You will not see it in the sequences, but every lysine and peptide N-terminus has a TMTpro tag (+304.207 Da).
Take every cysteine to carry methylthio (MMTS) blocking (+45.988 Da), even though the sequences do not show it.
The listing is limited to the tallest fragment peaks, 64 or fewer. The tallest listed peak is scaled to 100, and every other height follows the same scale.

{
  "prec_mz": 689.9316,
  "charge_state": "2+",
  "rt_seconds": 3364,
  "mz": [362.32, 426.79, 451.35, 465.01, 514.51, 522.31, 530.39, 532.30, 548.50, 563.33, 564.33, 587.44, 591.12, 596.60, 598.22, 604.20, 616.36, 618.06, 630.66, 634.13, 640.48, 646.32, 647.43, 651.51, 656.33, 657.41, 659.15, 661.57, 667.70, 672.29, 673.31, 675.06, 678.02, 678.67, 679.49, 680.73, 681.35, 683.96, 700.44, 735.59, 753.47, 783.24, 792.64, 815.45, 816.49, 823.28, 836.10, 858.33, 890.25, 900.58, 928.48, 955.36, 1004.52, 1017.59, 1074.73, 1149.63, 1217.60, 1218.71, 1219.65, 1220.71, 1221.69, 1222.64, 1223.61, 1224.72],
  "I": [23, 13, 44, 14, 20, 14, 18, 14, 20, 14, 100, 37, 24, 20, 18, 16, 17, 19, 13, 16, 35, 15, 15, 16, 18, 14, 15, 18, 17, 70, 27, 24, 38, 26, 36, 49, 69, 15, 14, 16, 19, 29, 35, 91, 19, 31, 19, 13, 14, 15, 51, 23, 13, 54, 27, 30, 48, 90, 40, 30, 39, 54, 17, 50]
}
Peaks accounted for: 564.33: y2, 815.45: b5, 681.35: prec-H2O++, 1017.59: y6, 928.48: b6, 451.35: y1, 587.44: b3, 679.49: y3, 792.64: y4, 362.32: b1, 816.49: b5 isotope, 700.44: b4
Candidate peptides:
1. GPQIDIK [0.95]
PTMs: only the fixed ones
Theoretical neutral mass: 1377.8477 Da
Precursor mass error: +0.7 ppm
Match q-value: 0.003
From protein: Protein AHNAK2 (AHNAK2, Q8IVF2)
Organism: Homo sapiens
Residues the ladder does not order: P2-Q3

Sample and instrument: The sample analysed here came from Homo sapiens. Sample conditions: strain: neuroblastoma cell line expressing inducible ALK-BirA*; material: cells; extract: streptavidin pull-down of biotinylated proteins. The sample was digested using trypsin. Fragmentation was carried out by CID, with Orbitrap Fusion Lumos as the instrument. Expect fragment mass errors of up to 0.5 m/z.